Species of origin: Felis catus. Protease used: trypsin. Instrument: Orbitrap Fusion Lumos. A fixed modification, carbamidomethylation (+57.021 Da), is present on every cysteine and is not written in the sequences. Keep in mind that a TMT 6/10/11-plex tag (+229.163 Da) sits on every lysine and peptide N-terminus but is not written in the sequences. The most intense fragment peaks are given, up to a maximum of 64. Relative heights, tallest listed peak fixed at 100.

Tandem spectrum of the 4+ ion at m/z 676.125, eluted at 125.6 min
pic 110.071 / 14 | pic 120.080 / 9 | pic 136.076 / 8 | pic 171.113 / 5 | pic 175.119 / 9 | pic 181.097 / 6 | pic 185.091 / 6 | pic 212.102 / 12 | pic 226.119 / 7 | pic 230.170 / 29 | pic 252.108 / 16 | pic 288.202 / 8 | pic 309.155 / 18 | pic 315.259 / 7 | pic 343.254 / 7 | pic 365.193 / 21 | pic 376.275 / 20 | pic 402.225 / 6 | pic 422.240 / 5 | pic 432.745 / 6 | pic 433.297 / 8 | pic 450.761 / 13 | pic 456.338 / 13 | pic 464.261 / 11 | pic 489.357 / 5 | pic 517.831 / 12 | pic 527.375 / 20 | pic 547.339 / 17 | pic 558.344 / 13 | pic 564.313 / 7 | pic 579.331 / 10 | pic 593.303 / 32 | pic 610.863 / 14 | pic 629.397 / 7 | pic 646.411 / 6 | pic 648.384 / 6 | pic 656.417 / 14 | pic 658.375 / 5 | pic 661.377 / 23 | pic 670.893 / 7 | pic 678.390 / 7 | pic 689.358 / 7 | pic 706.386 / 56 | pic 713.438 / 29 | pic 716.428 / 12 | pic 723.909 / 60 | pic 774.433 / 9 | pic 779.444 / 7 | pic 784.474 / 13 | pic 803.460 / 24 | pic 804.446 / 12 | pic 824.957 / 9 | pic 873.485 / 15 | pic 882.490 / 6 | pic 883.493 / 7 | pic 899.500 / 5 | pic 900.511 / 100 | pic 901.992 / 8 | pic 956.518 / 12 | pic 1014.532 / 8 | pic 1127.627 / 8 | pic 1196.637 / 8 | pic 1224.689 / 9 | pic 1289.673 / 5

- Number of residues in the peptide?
  It contains 21 residues.

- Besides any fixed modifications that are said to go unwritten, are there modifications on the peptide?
  Yes, record deamidation on N7.

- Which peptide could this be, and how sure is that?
  IIAEGAN(deam)GPTTPEADKIFLER
Reliability: 0.99

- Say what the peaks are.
  Imm-F at 120.080 | y1 at 175.119 | cleaved tag at 230.170 | a1 at 315.259 | b1 at 343.254 | b2 at 456.338 | y6^2 at 517.831 | b3 at 527.375 | y4 at 564.313 | y8^2 at 610.863 | b4 at 656.417 | b5 at 713.438 | y10^2 at 723.909 | y11^2 at 774.433 | b6 at 784.474 | y12^2 at 824.957 | y13^2 at 873.485 | b7 at 899.500 | y14^2 at 901.992 | b8 at 956.518 | y17-18^2 at 1014.532

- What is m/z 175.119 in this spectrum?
  The ion observed at m/z 175.119 is y1. It represents the last residue (R), charge 1+.